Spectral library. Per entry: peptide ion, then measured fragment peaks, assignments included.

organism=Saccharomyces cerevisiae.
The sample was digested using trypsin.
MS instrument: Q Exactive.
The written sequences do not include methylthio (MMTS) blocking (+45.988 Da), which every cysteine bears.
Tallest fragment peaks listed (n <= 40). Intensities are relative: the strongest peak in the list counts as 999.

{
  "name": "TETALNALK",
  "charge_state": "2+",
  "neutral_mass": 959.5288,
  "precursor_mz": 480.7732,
  "peakList": [[70.066,225],[72.081,321],[74.061,293,"a1"],[84.045,191,"Imm-E-H2O"],[84.081,240,"Imm-K-NH3"],[86.097,999,"Imm-L/I"],[101.071,74],[102.055,168,"Imm-E"],[110.071,75],[120.081,66],[127.086,39],[129.102,260,"y1-H2O"],[130.086,138,"y1-NH3"],[136.076,189],[140.070,131],[147.113,202,"y1"],[168.065,167],[175.119,220],[185.091,132],[185.165,357],[187.144,90],[203.102,785,"a2"],[204.134,105],[213.159,128],[231.097,444,"b2"],[260.196,86,"y2"],[299.171,80,"internal-ALN"],[328.187,113],[331.232,83,"y3"],[359.202,229],[382.208,89],[445.279,119,"y4"],[471.258,66],[519.250,112],[558.363,195,"y5"],[629.396,148,"y6"],[632.333,115],[691.349,39],[730.445,448,"y7"],[747.360,284]]
}
ID confidence: firm, 99%

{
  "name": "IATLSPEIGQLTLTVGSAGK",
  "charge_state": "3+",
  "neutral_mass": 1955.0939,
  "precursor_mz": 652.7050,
  "peakList": [[136.075,999],[147.112,382,"y1"],[157.133,148,"a2"],[158.963,340],[159.112,147],[169.133,389],[184.071,156],[185.127,165,"b2"],[186.087,135],[187.143,497],[197.127,321],[201.123,274],[204.134,123,"y2"],[204.737,111],[215.138,133],[216.097,417,"internal-GSA"],[227.102,380],[229.092,290],[268.163,110,"b3-H2O"],[286.176,296,"b3"],[287.134,160],[314.133,110,"internal-SPE"],[324.154,388],[355.195,113],[397.216,121],[419.221,546,"y5"],[438.232,134],[518.290,143,"y6"],[520.280,127],[601.294,188],[619.335,614,"y7"],[694.380,148,"b7-H2O"],[732.420,312,"y8"],[764.362,294],[833.474,849,"y9"],[834.466,135],[879.390,419],[992.461,119],[1088.533,121],[1131.642,122,"y12"]]
}
ID confidence: firm, 99%

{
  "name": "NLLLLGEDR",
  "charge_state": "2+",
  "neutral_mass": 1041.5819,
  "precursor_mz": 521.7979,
  "peakList": [[84.045,50,"Imm-E-H2O"],[84.081,151],[86.097,999,"Imm-L/I"],[87.056,59,"a1"],[88.040,93,"Imm-D"],[101.071,55],[104.053,74],[110.071,111],[120.081,202],[129.102,340],[136.076,259],[147.112,70],[155.117,80],[175.118,231,"y1"],[183.112,108],[199.180,83,"internal-LL-CO"],[200.139,739,"a2"],[207.112,44],[225.097,97],[227.174,75,"internal-LL"],[228.134,418,"b2"],[260.106,153],[290.145,141,"y2"],[299.061,43],[301.058,62],[313.223,58,"a3"],[341.218,399,"b3"],[476.209,336,"y4"],[547.331,61],[551.294,50],[589.293,483,"y5"],[631.281,43],[702.376,645,"y6"],[730.353,52],[809.428,46],[810.427,48],[815.459,620,"y7"],[843.439,46],[930.462,52],[938.513,62]]
}
ID confidence: firm, 99%

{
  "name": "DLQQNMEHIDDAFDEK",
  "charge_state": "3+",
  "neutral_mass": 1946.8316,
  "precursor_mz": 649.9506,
  "peakList": [[136.075,73],[141.102,67],[147.112,138,"y1"],[156.077,70],[156.101,54],[183.112,105],[201.123,999,"a2"],[215.138,142],[228.133,61],[229.117,195,"b2"],[240.097,74],[240.133,50],[243.133,90],[257.123,122,"internal-QQ"],[258.144,238,"y2-H2O"],[271.139,67],[276.154,230,"y2"],[288.202,148],[354.142,99,"y6-NH3 2+"],[357.173,52,"b3"],[391.182,94,"y3"],[538.249,60,"y4"],[545.245,90,"y9 2+"],[552.240,59],[570.250,335],[609.284,116,"y5"],[683.334,65],[724.311,90,"y6"],[751.282,62],[757.896,60],[758.412,85],[787.830,88,"y13-NH3 2+"],[839.337,177,"y7"],[851.349,55,"y14-H2O 2+"],[851.854,114,"y14-NH3 2+"],[952.414,124,"y8"],[959.441,92],[1089.488,143,"y9"],[1218.537,48,"y10"],[1427.547,67]]
}
ID confidence: firm, 99%

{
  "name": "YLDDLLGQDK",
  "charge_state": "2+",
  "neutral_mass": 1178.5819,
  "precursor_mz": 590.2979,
  "peakList": [[84.044,33,"Imm-Q-NH3"],[84.081,102,"Imm-K-NH3"],[86.097,556,"Imm-L/I"],[97.486,89],[101.071,49,"Imm-Q"],[102.055,30],[120.081,119],[129.102,119,"y1-H2O"],[136.075,999,"Imm-Y"],[147.112,100,"y1"],[149.268,31],[159.091,29],[173.127,30],[175.119,82],[187.144,178],[215.138,32],[232.139,31],[249.159,524,"a2"],[262.139,55,"y2"],[277.154,109,"b2"],[288.204,34],[289.206,36],[344.145,125,"internal-LDD"],[373.171,27,"y3-NH3"],[447.217,268,"y4"],[457.227,36,"internal-LDDL"],[560.305,150,"y5"],[673.385,104,"y6"],[788.411,105,"y7"],[903.439,363,"y8"],[1016.518,36,"y9"],[1017.514,42,"y9 isotope"]]
}
ID confidence: firm, 99%